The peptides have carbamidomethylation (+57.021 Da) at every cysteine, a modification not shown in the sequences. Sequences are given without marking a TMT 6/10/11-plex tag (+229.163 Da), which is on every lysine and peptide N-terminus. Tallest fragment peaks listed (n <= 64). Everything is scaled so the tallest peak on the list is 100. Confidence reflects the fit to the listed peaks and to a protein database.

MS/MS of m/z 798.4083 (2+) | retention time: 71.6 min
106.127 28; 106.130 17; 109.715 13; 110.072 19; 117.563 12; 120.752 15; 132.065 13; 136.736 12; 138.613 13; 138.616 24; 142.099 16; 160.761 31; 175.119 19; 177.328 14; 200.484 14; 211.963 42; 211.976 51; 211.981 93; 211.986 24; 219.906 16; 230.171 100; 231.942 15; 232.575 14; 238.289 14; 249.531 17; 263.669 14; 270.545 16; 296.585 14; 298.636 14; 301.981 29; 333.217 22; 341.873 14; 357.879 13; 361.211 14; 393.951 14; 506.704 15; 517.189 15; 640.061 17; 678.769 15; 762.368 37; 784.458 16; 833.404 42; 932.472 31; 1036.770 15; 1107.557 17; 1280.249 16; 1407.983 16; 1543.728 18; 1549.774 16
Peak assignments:
* 175.119 = y1
* 230.171 = cleaved tag
* 333.217 = a1
* 361.211 = b1
* 762.368 = b5
* 833.404 = b6
* 932.472 = b7
* 1107.557 = y11
Candidate peptides:
1. MQGSEAVLAMSSR - 99%
Modifications: only the fixed ones | Elemental formula: C62[13C]4H115N18[15N]O22S2 | Calculated monoisotopic mass: 1594.8010 Da | Mass error: +0.7 ppm | Cleavages seen: 6 of 12 | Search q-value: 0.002 | Taxon: Drosophila melanogaster | Precursor neutral mass: 1594.802 Da | Residues the ladder does not order: G3-E5, L8-S12

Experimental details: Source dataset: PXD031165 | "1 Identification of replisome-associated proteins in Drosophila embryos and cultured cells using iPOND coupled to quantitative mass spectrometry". Derived from Drosophila melanogaster. Conditions of this sample: material: whole embryos; time: 3-5 h after egg laying (post-MZT); extract: iPOND streptavidin pull-down of EdU-labelled nascent chromatin; multiplexed conditions: EdU pulse and thymidine chase replicates. enzyme=trypsin. Fragmentation type: HCD.